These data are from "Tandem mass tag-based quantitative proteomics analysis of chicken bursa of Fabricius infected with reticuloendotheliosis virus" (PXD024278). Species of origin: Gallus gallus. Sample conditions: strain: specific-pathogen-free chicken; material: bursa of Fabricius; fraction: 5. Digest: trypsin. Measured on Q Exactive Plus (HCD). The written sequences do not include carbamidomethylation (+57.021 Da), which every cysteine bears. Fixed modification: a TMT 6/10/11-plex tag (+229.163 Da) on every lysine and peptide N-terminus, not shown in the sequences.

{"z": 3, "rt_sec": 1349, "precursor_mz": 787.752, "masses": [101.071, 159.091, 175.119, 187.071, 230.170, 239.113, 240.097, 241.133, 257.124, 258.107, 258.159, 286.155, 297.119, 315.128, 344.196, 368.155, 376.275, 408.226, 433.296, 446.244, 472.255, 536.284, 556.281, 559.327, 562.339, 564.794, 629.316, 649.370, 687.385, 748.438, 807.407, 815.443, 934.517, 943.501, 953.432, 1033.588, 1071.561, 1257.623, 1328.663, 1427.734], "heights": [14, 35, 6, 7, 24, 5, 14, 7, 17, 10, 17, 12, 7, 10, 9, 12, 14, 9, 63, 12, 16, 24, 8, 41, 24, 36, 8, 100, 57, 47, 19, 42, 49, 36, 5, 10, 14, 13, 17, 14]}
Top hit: DTIQQQQGEAVWVSEGK
Assignment confidence: 99%
Formula: C97[13C]8H167N25[15N]2O34 | Monoisotopic mass: 2360.2378 Da | Bonds covered: 14 of 16 | Neutral mass: 2360.234 Da | Residues whose order the peaks leave open: D1-T2, G8-E9
Fragment matches: 101.071 [imm. Q] | 159.091 [imm. W] | 187.071 [GE internal] | 230.170 [whole tag] | 240.097 [GEA-H2O internal] | 257.124 [QQ internal] | 258.107 [GEA internal] | 258.159 [VW-CO internal] | 286.155 [VW internal] | 297.119 [QGE-H2O internal] | 315.128 [QGE internal] | 376.275 [y1] | 433.296 [y2] | 446.244 [b2] | 472.255 [VWVS internal] | 559.327 [b3] | 562.339 [y3] | 649.370 [y4] | 687.385 [b4] | 748.438 [y5] | 815.443 [b5] | 934.517 [y6] | 943.501 [b6] | 1033.588 [y7] | 1071.561 [b7] | 1257.623 [b9] | 1328.663 [b10] | 1427.734 [b11]